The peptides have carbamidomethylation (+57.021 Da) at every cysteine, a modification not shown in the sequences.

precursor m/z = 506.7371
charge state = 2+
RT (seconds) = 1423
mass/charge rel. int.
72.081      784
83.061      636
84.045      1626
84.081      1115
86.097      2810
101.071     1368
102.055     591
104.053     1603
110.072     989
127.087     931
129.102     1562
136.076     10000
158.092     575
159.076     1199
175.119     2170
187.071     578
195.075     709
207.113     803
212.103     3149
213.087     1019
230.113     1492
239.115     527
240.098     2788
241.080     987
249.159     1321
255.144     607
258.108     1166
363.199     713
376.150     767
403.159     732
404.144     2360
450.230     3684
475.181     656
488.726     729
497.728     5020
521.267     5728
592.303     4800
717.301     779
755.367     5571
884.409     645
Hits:
#1 QEYAASTSR (99%)
Calculated monoisotopic mass: 1011.4621 Da; Intensity explained: 72%; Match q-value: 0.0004; Source protein: SLAIN motif-containing protein 2 (Slain2, Q8CI08); Organism: Mus musculus; Observed mass: 1011.460 Da
Peak assignments:
ion	m/z
immonium Y	136.076
y5	521.267
y7	755.367
precursor-H2O(2+)	497.728
y6	592.303
y4	450.230
b2-H2O	240.098
b3-NH3	404.144
y1	175.119
immonium E-H2O	84.045
a2	230.113
a1	101.071
internal AS	159.076
b2	258.108
b2-NH3	241.080
b3-H2O	403.159
y3	363.199
b4-NH3	475.181
y8	884.409
immonium E	102.055
y1-NH3	158.092

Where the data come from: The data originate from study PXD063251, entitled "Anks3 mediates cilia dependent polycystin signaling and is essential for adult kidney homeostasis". Species sampled: Mus musculus. Experimental condition: strain: Pkd1 flox/flox; Pax8rtTA; TetOCre; material: primary kidney cell culture; extract: anti-Anks3 immunoprecipitate, 75 kDa gel band. Enzymatic digestion was performed using trypsin. Run on Q Exactive Plus.